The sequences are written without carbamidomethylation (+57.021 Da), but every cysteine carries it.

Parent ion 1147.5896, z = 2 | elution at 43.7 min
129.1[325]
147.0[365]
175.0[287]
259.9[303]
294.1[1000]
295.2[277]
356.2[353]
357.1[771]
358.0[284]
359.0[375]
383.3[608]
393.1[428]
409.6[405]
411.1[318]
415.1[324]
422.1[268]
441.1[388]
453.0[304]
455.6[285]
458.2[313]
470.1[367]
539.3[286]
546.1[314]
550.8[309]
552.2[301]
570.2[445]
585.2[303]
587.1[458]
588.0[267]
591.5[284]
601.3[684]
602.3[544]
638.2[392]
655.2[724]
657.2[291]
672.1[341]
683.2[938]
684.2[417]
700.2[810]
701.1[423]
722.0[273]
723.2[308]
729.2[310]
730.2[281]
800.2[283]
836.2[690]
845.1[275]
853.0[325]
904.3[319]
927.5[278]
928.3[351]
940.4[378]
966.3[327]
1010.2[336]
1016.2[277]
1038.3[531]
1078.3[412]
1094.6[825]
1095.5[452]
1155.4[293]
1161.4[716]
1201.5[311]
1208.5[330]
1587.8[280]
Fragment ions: [(147.0, "y_1"), (294.1, "y_2"), (393.1, "y_3"), (966.3, "y_8"), (1094.6, "y_10"), (359.0, "b_3"), (587.1, "b_5"), (700.2, "b_6"), (927.5, "b_8"), (129.1, "y_1-18"), (570.2, "b_5-17"), (701.1, "b_6+i"), (1095.5, "y_10+i")]
Best hit: VMQNNIVQCLGAMLDTIVFK
ID confidence: 0.99
PTMs: only the fixed ones; Chemical formula: C100H168N26O29S3; Bonds covered: 9 of 19; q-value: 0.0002; Taxon: Drosophila melanogaster; Neutral mass: 2293.165 Da

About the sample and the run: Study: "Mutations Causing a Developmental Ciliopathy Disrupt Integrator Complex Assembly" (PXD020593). Organisms in this study: Drosophila melanogaster and Homo sapiens. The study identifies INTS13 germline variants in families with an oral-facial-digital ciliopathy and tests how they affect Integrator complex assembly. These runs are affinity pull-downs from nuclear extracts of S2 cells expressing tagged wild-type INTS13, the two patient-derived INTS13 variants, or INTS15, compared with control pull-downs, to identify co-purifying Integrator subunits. Recorded for this sample: strain: S2. Cleavage enzyme: trypsin. Data acquired on Orbitrap Fusion. Fragments were measured at unit resolution, so match them within 0.5 m/z.